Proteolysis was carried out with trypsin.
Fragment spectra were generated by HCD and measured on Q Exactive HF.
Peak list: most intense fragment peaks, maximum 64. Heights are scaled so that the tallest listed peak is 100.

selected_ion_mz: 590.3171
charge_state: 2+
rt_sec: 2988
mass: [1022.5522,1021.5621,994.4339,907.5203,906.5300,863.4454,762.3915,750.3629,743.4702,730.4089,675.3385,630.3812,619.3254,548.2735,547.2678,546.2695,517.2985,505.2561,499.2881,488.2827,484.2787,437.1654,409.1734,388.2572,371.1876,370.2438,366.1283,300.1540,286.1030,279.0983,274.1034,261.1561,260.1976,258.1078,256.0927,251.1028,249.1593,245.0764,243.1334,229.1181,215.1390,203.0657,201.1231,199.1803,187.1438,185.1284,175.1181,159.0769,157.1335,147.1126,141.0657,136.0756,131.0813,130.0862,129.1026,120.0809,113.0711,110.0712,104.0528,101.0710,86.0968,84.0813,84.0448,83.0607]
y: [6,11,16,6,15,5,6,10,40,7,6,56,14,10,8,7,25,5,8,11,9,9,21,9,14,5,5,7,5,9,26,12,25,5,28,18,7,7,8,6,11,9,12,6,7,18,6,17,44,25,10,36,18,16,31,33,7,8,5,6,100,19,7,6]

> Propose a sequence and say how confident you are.
ASDYIIEQLK, probability 0.99

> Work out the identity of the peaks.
[(147.1126, "y1"), (260.1976, "y2"), (388.2572, "y3"), (517.2985, "y4"), (630.3812, "y5"), (743.4702, "y6"), (906.5300, "y7"), (1021.5621, "y8"), (159.0769, "b2"), (274.1034, "b3"), (437.1654, "b4"), (129.1026, "y1-H2O"), (130.0862, "y1-NH3"), (370.2438, "y3-H2O"), (499.2881, "y4-H2O"), (141.0657, "b2-H2O"), (256.0927, "b3-H2O"), (131.0813, "a2"), (409.1734, "a4"), (203.0657, "SD internal"), (215.1390, "IE-CO internal"), (243.1334, "IE internal"), (251.1028, "DY-CO internal"), (258.1078, "EQ internal"), (279.0983, "DY internal"), (366.1283, "SDY internal"), (484.2787, "IIEQ internal"), (84.0448, "immonium E-H2O"), (84.0813, "immonium K-NH3"), (86.0968, "immonium L/I"), (101.0710, "immonium Q"), (136.0756, "immonium Y")]

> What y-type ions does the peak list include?
y1, y2, y3, y4, y5, y6, y7 and y8.

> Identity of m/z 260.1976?
m/z 260.1976 corresponds to y2, i.e. the last 2 residues (LK), charge 1+.

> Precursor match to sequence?
Theoretical m/z 590.3164; mass error +1.1 ppm.